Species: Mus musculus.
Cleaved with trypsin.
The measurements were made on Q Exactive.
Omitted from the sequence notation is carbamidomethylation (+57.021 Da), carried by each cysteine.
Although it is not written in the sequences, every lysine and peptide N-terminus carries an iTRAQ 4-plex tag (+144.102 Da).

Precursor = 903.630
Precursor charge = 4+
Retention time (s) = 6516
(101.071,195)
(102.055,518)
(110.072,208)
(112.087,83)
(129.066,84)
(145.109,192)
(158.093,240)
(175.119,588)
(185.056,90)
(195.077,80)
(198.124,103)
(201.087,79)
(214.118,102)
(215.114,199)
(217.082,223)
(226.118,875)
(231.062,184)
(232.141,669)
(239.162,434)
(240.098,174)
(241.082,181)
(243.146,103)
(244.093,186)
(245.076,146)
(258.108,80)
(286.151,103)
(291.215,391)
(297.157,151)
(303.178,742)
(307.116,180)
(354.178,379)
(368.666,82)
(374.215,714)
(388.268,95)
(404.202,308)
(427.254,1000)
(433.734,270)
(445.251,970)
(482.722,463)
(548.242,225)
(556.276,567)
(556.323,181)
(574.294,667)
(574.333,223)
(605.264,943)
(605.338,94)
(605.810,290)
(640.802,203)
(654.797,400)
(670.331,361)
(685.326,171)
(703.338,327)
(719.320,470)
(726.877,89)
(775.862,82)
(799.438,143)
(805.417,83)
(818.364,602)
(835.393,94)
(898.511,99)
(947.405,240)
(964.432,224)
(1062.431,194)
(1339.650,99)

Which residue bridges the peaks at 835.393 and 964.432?
The residue mass of glutamate (E) is 129.043, which matches the gap of 129.039.

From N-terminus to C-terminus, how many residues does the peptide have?
Length: 32 residues.

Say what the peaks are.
{"y1 +R": 175.119, "y2 +G": 232.141, "y3 +A": 303.178, "y4 +A": 374.215, "y5 +A": 445.251, "y6 +E": 574.294, "y7 +E": 703.338, "y8 +D": 818.364, "y9 +E": 947.405, "y10 +D": 1062.431, "b6^2": 368.666, "b7 +V": 835.393, "b8 +E": 964.432, "b8^2": 482.722, "b9^2 +M": 548.242, "b10^2 +N": 605.264, "b11^2 +V": 654.797, "b12^2 +E": 719.320, "b13^2 +L": 775.862, "y1-NH3": 158.093, "y2-NH3": 215.114, "y3-NH3": 286.151, "y7-H2O": 685.326, "b3-H3PO4": 427.254, "b8-H3PO4^2": 433.734, "b11-H3PO4^2": 605.810, "b12-H3PO4": 1339.650, "b12-H3PO4^2": 670.331, "b13-H3PO4^2": 726.877, "internal AG": 129.066, "internal PQ-CO": 198.124, "internal EA": 201.087, "internal NV": 214.118, "internal DE-CO": 217.082, "internal PQ": 226.118, "internal DD": 231.062, "internal QE-H2O": 240.098, "internal DE": 245.076, "internal QE": 258.108, "internal PQQ": 354.178, "Imm-Q": 101.071, "Imm-E": 102.055, "Imm-R-NH3": 112.087, "cleaved tag": 145.109}

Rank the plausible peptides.
* RGS[+79.9663]PGGVEMNVELPQQEGDDDDDEDEEAAAGR (prob. 0.99)

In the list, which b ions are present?
b6, b7, b8, b9, b10, b11, b12 and b13.

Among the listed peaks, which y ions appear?
y1, y2, y3, y4, y5, y6, y7, y8, y9 and y10.

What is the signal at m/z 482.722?
Peak at m/z 482.722, assigned b8^2: the first 8 residues (RGSPGGVE), charge 2+.